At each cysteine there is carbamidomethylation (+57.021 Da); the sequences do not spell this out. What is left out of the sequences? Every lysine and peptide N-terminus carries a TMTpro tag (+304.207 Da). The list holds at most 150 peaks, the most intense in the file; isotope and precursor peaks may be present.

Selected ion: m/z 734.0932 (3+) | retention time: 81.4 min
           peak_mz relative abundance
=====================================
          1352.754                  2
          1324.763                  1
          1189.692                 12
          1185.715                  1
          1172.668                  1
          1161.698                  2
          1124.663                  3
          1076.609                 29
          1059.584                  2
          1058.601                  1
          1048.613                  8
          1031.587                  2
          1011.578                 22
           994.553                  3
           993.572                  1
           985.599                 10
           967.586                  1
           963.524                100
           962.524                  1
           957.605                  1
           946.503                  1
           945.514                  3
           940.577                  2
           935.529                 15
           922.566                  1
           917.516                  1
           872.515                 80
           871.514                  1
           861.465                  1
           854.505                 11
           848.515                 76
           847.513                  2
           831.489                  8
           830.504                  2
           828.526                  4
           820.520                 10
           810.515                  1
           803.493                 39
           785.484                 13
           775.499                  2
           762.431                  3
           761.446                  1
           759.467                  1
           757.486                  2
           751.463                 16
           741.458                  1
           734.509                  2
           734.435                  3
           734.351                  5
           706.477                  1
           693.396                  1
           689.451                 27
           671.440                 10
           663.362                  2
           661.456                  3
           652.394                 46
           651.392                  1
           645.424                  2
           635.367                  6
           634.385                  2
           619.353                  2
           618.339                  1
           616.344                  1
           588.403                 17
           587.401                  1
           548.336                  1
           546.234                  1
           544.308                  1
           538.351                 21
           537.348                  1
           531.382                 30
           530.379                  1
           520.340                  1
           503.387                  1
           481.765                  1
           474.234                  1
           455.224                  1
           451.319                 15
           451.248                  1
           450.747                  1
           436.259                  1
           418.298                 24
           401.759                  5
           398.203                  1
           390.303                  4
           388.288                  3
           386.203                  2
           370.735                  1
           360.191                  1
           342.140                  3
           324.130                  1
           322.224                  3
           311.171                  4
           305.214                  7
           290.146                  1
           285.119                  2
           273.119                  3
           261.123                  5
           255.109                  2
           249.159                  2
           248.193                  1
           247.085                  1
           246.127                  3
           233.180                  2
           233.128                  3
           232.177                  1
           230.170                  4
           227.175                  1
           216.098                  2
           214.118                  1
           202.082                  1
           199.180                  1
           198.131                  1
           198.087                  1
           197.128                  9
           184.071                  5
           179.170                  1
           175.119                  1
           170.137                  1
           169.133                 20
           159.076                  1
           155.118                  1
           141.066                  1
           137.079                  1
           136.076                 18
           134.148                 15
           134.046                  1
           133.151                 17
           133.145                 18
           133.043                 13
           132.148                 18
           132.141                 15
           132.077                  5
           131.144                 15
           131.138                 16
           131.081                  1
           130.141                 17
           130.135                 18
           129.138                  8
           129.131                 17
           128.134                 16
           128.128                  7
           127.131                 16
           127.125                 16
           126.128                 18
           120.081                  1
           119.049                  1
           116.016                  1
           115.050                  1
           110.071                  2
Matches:
1. LIGTNCIIYPVNSK (confidence 99%)
Formula: C87[13C]14H168N20[15N]4O27S | Precursor error: -0.2 ppm | Explained intensity: 81% | Backbone bonds with an ion: 13 of 13 | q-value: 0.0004 | Source protein: (E3-independent) E2 ubiquitin-conjugating enzyme (Ube2o, A0A8I6A0W6) | Location: 175-188 | Taxon: Rattus norvegicus
Annotated peaks: 126.128 reporter ion, 127.125 reporter ion, 127.131 reporter ion, 128.128 reporter ion, 128.134 reporter ion, 129.131 reporter ion, 129.138 reporter ion, 130.135 reporter ion, 130.141 reporter ion, 131.081 internal GT-28, 131.138 reporter ion, 131.144 reporter ion, 132.141 reporter ion, 132.148 reporter ion, 133.043 C(cam) immonium, 133.145 reporter ion, 133.151 reporter ion, 134.046 C(cam) immonium isotope, 134.148 reporter ion, 136.076 Y immonium, 137.079 Y immonium isotope, 141.066 internal GT-18, 159.076 internal GT, 169.133 internal PV-28, 170.137 internal PV-28 isotope, 184.071 internal NS-18, 197.128 internal PV, 198.087 internal TN-18, 198.131 internal PV isotope, 199.180 internal II-28, 202.082 internal NS, 214.118 internal VN, 216.098 internal TN, 227.175 internal II, 233.128 internal YP-28, 255.109 internal GTN-18, 261.123 internal YP, 273.119 internal GTN, 305.214 tag ion, 311.171 internal PVN, 360.191 internal YPV, 386.203 internal IGTN, 390.303 a1, 398.203 internal PVNS, 418.298 b1, 451.319 y1, 474.234 internal YPVN, 503.387 a2, 520.340 y2-18, 531.382 b2, 538.351 y2, 588.403 b3, 634.385 y3-18, 635.367 y3-17, 652.394 y3, 661.456 a4, 671.440 b4-18, 689.451 b4, 751.463 y4, 775.499 a5, 785.484 b5-18, 803.493 b5, 830.504 y5-18, 831.489 y5-17, 848.515 y5, 935.529 a6, 945.514 b6-18, 946.503 b6-17, 963.524 b6, 993.572 y6-18, 994.553 y6-17, 1011.578 y6, 1048.613 a7, 1058.601 b7-18, 1059.584 b7-17, 1076.609 b7, 1124.663 y7, 1161.698 a8, 1172.668 b8-17, 1189.692 b8, 1324.763 a9, 1352.754 b9

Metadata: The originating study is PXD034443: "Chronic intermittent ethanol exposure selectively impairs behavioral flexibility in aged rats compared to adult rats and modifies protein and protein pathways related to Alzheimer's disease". Taxon: Rattus norvegicus. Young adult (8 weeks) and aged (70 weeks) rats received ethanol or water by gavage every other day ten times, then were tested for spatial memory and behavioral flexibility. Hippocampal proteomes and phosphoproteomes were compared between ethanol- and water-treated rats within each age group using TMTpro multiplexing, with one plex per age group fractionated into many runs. Sample conditions: material: hippocampus; time: young adult (8 weeks old at start); tmt mix: ethanol gavage and water gavage rats; fraction: 20. Cleaved with trypsin. The instrument in this experiment was Q Exactive HF.